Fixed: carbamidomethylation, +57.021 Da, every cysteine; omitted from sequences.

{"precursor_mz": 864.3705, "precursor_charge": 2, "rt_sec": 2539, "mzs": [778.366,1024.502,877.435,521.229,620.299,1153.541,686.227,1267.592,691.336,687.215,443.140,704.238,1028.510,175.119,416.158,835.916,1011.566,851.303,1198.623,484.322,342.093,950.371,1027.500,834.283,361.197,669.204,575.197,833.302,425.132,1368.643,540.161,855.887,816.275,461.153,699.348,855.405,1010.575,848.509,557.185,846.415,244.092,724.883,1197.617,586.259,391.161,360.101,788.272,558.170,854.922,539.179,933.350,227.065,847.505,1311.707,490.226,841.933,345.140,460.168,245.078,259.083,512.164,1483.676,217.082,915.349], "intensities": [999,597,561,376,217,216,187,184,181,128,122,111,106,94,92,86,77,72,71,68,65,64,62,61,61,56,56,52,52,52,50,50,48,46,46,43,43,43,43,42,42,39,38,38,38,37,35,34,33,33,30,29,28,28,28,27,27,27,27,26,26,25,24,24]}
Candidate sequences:
  EDDTNEFVSAVCWR [secure]
Mods: only the fixed ones; Error: +0.4 ppm; Intensity explained: 77%; Backbone bonds with an ion: 12 of 13
Assignments: y1 (175.119), a2 (217.082), b2-H2O (227.065), int NE (244.092), b2 (245.078), b3-H2O (342.093), int TNE (345.140), b3 (360.101), y2 (361.197), int NEF (391.161), b4-H2O (443.140), int DTNE (460.168), b4 (461.153), y3 (521.229), b5-H2O (557.185), b5-NH3 (558.170), b5 (575.197), y4 (620.299), b6-H2O (686.227), b6-NH3 (687.215), y5 (691.336), b6 (704.238), y6 (778.366), b7-H2O (833.302), b7-NH3 (834.283), b7 (851.303), y7 (877.435), b8-NH3 (933.350), b8 (950.371), y8 (1024.502), y9 (1153.541), y10 (1267.592), y11 (1368.643), y12 (1483.676)

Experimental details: Recorded for this sample: run type: standard. Fragmentation used: HCD. Origin: chemical peptide synthesis.